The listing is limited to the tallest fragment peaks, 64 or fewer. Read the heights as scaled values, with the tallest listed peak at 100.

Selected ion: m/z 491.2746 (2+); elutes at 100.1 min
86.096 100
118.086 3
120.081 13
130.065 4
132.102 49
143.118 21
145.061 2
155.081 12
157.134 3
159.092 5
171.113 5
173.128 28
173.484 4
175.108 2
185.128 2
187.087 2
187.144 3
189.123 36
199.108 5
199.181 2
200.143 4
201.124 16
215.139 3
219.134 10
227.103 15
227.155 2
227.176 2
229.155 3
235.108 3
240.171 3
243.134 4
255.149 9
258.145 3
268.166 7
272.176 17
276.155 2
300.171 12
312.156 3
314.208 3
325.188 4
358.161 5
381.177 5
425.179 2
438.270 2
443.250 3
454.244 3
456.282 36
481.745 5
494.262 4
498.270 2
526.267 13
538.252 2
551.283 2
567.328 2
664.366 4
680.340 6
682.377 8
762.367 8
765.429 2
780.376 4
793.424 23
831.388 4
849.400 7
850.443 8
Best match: WLPEPGLGL
How sure: confident
PTMs: none
Elemental formula: C48H72N10O12
Calculated monoisotopic mass: 980.5331 Da
Explained intensity: 65%
Backbone bonds with an ion: 5 of 8
Protein: Activating molecule in BECN1-regulated autophagy protein 1 (AMBRA1, Q9C0C7)
Residues: 1016-1024
Species: Homo sapiens
Order not shown by the fragments: W1-L2, P3-E4, P5-G6
Peak assignments:
86.096 100 Imm-L/I
118.086 3 ?
120.081 13 ?
130.065 4 ?
132.102 49 y1
143.118 21 ?
145.061 2 ?
155.081 12 internal PG
157.134 3 ?
159.092 5 Imm-W
171.113 5 y2-H2O
173.128 28 ?
173.484 4 ?
175.108 2 ?
185.128 2 ?
187.087 2 ?
187.144 3 ?
189.123 36 y2
199.108 5 internal PE-CO
199.181 2 ?
200.143 4 ?
201.124 16 ?
215.139 3 ?
219.134 10 ?
227.103 15 internal PE
227.155 2 ?
227.176 2 ?
229.155 3 ?
235.108 3 ?
240.171 3 ?
243.134 4 ?
255.149 9 ?
258.145 3 ?
268.166 7 internal PGL
272.176 17 a2
276.155 2 ?
300.171 12 b2
312.156 3 ?
314.208 3 ?
325.188 4 internal PGLG
358.161 5 ?
381.177 5 internal PEPG
425.179 2 ?
438.270 2 ?
443.250 3 ?
454.244 3 ?
456.282 36 y5
481.745 5 ?
494.262 4 internal PEPGL
498.270 2 a4
526.267 13 b4
538.252 2 ?
551.283 2 internal PEPGLG
567.328 2 ?
664.366 4 y7-H2O
680.340 6 b6
682.377 8 y7
762.367 8 ?
765.429 2 a7
780.376 4 ?
793.424 23 b7
831.388 4 ?
849.400 7 ?
850.443 8 b8
Likely interfering peptide: SLIEDFGSL, charge 2, m/z 490.75; its peaks: b2 at 201.124; y2 at 219.134; y3 at 276.155; b3 at 314.208; b4 at 443.250; y5 at 538.252; b7 at 762.367; y7 at 780.376; b8 at 849.400

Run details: The origin of the sample is Homo sapiens. Experimental condition: run type: fraction series; strain: SK-N-MC expressing HLA-A*02:01; material: cells; health: Ewing sarcoma; treatment: interferon gamma; dose: 100 IU/mL; time: 24 h; extract: HLA class I peptides (bb7.2 immunoprecipitation); fraction: 2. Peptides analyzed as is, no protease digest. Mass spectrometer Orbitrap Fusion, fragmentation HCD.